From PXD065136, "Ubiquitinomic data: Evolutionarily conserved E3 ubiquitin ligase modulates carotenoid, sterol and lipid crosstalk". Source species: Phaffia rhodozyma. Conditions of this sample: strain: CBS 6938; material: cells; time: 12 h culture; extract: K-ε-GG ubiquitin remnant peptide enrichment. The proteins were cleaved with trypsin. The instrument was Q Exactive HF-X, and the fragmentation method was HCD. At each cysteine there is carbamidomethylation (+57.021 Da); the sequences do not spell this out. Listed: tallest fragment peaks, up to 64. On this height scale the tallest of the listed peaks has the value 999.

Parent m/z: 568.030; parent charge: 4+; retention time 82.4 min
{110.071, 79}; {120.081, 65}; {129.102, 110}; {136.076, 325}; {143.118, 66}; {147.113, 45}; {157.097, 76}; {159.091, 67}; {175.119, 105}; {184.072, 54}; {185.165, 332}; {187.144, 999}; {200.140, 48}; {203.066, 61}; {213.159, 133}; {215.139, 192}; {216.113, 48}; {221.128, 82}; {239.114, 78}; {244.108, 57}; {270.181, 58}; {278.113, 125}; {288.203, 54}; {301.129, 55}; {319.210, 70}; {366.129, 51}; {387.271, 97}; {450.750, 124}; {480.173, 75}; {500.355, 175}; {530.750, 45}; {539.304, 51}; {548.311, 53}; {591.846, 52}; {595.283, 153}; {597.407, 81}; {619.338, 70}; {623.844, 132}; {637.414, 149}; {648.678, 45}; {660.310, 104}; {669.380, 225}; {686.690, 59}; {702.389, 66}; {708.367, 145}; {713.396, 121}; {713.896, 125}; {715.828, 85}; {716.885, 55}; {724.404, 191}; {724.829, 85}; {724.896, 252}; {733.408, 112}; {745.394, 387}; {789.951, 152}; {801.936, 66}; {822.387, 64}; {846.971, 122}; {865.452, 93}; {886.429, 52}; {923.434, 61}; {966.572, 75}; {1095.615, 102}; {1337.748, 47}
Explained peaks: immonium H = 110.071, immonium F = 120.081, immonium Y = 136.076, y1 = 175.119, b2 = 239.114, y8^2 = 530.750, b5 = 595.283, y11^2 = 660.310, b6 = 708.367, y12-18^2 = 715.828, y12^2 = 724.829, y6 = 822.387, y15-18^2 = 886.429, y7 = 923.434
First choice: THLQDLIESTAHTHYEAFR - very strong
Mods: none
Formula: C100H149N29O32
Bond coverage: 9 of 18
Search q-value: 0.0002
Measured neutral mass: 2268.091 Da